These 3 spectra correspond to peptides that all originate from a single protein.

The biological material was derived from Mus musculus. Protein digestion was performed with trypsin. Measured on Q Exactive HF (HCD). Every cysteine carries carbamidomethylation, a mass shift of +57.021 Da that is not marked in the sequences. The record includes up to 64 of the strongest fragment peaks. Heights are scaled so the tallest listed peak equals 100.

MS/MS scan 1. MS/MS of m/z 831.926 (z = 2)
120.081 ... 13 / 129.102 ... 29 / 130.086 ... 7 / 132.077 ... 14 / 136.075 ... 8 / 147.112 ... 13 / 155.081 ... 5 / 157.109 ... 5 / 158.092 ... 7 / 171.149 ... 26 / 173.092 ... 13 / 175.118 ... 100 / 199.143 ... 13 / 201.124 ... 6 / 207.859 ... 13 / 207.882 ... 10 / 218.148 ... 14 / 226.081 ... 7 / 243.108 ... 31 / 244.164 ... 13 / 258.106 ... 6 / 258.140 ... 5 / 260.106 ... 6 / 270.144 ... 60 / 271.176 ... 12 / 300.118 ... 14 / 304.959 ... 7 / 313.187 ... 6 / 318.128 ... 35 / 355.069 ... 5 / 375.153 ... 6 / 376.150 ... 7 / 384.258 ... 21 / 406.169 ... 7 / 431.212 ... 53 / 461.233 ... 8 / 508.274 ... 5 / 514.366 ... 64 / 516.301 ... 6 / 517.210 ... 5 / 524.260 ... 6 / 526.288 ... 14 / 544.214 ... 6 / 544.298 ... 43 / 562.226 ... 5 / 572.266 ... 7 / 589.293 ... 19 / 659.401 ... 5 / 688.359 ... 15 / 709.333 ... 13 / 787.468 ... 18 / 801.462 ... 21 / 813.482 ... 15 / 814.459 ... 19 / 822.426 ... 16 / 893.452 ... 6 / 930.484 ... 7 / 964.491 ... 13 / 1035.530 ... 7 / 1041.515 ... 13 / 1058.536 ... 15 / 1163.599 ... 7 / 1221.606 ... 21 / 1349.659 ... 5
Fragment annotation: 175.12 y1 | 822.43 y7 | 964.49 y9 | 709.33 y6 | 158.09 y1-NH3 | 1035.53 y10 | 1163.60 y11 | 893.45 y8 | 201.12 b2 | 524.26 y4 | 1349.66 y13 | 157.11 y1-H2O
Ranked matches: {"VTLGEQAAALANPHDR": "99%"}
Probably co-isolated: VVNQYQELVQNEAK [z=2] - 147.11 y1 | 199.14 b2 | 218.15 y2 | 313.19 b3 | 461.23 y4 | 589.29 y5 | 688.36 y6 | 930.48 y8 | 1221.61 y10

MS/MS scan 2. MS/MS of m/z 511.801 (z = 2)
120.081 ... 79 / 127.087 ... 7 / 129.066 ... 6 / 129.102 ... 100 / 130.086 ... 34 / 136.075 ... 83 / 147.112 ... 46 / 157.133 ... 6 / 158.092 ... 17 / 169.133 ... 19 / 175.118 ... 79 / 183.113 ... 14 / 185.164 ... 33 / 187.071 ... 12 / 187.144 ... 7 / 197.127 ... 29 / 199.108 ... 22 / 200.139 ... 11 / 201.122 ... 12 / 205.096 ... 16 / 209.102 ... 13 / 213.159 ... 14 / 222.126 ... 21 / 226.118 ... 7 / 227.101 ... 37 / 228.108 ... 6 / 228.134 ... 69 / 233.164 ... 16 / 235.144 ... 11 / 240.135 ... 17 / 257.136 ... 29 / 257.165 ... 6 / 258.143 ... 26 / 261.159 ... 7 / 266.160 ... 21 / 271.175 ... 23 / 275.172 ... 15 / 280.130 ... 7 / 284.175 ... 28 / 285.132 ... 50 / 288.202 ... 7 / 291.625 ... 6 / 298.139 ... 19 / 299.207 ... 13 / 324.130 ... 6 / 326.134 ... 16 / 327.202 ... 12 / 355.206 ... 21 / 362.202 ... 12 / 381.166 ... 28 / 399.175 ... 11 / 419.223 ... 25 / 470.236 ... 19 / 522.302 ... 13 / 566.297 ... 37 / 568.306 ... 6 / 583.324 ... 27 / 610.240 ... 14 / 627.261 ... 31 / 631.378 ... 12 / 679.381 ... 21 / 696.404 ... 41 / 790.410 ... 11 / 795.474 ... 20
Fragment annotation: 129.10 y1-H2O | 228.13 b3 | 147.11 y1 | 696.40 y6 | 566.30 y5-NH3 | 130.09 y1-NH3 | 284.18 y2 | 583.32 y5 | 679.38 y6-NH3 | 355.21 y3 | 266.16 y2-H2O | 795.47 y7 | 470.24 y4 | 299.21 a4 | 327.20 b4 | 200.14 a3 | 324.13 int(DAH)
Ranked matches: {"GGIVLIDAHK": "99%"}

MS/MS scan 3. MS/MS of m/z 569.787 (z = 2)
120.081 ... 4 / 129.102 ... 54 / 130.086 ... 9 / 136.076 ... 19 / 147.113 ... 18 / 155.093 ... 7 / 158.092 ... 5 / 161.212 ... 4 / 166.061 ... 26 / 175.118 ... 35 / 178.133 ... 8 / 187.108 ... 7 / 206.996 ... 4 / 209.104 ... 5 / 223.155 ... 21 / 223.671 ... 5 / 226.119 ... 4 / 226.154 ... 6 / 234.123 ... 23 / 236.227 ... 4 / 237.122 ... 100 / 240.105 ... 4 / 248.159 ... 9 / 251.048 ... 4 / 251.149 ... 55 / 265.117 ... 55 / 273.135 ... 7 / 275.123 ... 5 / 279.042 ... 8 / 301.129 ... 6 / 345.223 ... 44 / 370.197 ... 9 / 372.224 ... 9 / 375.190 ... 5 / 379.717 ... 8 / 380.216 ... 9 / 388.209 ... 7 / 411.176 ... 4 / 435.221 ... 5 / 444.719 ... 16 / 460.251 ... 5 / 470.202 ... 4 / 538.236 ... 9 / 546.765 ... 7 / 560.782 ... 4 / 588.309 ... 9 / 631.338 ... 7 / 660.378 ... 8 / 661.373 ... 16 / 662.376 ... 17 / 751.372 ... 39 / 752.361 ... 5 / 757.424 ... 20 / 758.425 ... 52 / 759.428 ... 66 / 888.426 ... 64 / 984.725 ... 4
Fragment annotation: 888.43 y7 | 251.15 b2 | 345.22 y3 | 751.37 y6 | 175.12 y1 | 223.16 a2 | 136.08 imm. Y | 444.72 y7++ | 370.20 b3-H2O | 588.31 y5 | 388.21 b3 | 158.09 y1-NH3 | 460.25 y4 | 560.78 precursor-H2O++
Ranked matches: {"LHHYQDGIR": "99%"}

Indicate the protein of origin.
HECT-type E3 ubiquitin transferase (Herc1, E9PZP8).